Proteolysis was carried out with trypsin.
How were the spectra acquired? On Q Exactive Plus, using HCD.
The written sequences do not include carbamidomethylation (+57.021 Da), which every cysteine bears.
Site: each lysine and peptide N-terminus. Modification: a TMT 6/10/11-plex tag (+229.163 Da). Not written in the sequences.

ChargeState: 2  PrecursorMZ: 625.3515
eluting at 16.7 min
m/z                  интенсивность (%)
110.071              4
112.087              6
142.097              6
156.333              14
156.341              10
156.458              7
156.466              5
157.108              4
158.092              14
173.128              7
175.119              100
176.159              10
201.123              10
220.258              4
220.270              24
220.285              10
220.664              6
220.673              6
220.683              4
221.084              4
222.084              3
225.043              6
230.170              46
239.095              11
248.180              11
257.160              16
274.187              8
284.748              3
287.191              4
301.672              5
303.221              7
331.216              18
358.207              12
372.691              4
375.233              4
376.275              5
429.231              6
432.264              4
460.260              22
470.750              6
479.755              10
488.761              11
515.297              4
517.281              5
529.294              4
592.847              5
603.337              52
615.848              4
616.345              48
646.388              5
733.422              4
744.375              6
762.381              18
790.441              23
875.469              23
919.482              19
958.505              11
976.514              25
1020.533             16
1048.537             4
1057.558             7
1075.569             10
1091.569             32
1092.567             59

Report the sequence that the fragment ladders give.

The uncharged mass of the precursor at m/z 625.3515 (2+) is 1248.688 Da.

y fragments, read from the C-terminus, starting with one water and one proton (19.018):
y1 175.119: +156.101 = R
y2 274.187: +99.068 = V
y3 375.233: +101.046 = T
y ion 646.388: +271.155 = a stretch of undetermined residues
y ion 733.422: +87.034 = S
y ion 790.441: +57.019 = G
y ion 919.482: +129.041 = E
The last y ion falls 330.21 short of MH+, which corresponds to T with the terminal +229.16

b-ion ladder, read starting at the N-terminus, from a single proton (1.007):
b1 331.216: +330.209 = T with the terminal +229.16
b2 460.260: +129.044 = E
b3 517.281: +57.021 = G
b ion 762.381: +245.100 = perhaps M + N (order unknown)
b ion 875.469: +113.088 = L/I
b ion 976.514: +101.045 = T
Subtracting water and the last b ion from MH+: 255.17 = perhaps R + V (order unknown)

Given the precursor mass, the b ion at 762.381 and the y ion at 646.388 break bonds that are 158.07 apart: perhaps A + S, or G + T (order unknown)

So far the sequence reads TEGS[158.07 Da]LTVR, with masses in place of the unread parts. L = Leu or Ile.

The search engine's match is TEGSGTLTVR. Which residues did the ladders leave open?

GT weighs 158.069, for the gap of 158.07.
Whole peptide: calculated 1248.688 Da, measured 1248.688.

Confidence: very strong, 99%
Peaks accounted for: 112.087 = imm R-NH3, 157.108 = y1-H2O, 158.092 = y1-NH3, 173.128 = int(TV-CO), 175.119 = y1, 201.123 = int(TV), 230.170 = whole tag, 257.160 = y2-NH3, 274.187 = y2, 303.221 = a1, 331.216 = b1, 358.207 = y3-NH3, 375.233 = y3, 432.264 = a2, 460.260 = b2, 517.281 = b3, 616.345 = prec-H2O++, 646.388 = y6, 733.422 = y7, 744.375 = b6-H2O, 762.381 = b6, 790.441 = y8, 875.469 = b7, 919.482 = y9, 958.505 = b8-H2O, 976.514 = b8